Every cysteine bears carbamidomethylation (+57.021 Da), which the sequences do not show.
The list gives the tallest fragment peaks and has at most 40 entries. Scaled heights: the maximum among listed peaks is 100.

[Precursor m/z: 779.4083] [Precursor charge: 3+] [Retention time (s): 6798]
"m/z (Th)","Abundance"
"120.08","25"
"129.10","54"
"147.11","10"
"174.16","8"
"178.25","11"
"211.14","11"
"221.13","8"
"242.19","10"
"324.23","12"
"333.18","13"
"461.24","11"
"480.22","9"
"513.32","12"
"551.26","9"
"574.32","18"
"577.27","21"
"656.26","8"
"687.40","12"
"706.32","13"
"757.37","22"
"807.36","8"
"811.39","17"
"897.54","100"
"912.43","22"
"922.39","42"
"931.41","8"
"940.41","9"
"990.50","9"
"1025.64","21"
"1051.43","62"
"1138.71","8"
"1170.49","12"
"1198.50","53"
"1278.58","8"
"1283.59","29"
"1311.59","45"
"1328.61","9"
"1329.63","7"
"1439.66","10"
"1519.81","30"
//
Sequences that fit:
1. RYAADETDEFLKPIILQGEK	0.99
Mods: none
Chemical formula: C105H166N26O34
Theoretical neutral mass: 2335.2060 Da
Mass error: -1.2 ppm
Matched intensity: 72%
Source protein: 2,3-bisphosphoglycerate-independent phosphoglycerate mutase (ipgm-1, G5EFZ1)
Protein positions: 250-269
Taxon: Caenorhabditis elegans
Precursor neutral mass: 2335.203 Da
Marked peaks:
147.11: y1
333.18: y3
461.24: y4
574.32: y5
687.40: y6
897.54: y8
1025.64: y9
513.32: y9²⁺
577.27: b5
706.32: b6
807.36: b7
922.39: b8
1051.43: b9
1198.50: b10
1311.59: b11
129.10: y1-H2O
1283.59: a11
211.14: PI internal
242.19: LK internal
324.23: PII internal
120.08: imm. F

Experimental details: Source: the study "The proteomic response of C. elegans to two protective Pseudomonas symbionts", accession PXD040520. The sample was prepared from Caenorhabditis elegans. Conditions of this sample: material: whole body; genotype: wild type; treatment: Escherichia coli OP50 (control); time: 12 h post L4 (young adult); medium: peptone-free medium plates. Digestion of the proteins employed trypsin. Run on Orbitrap Fusion Lumos, fragmented with HCD.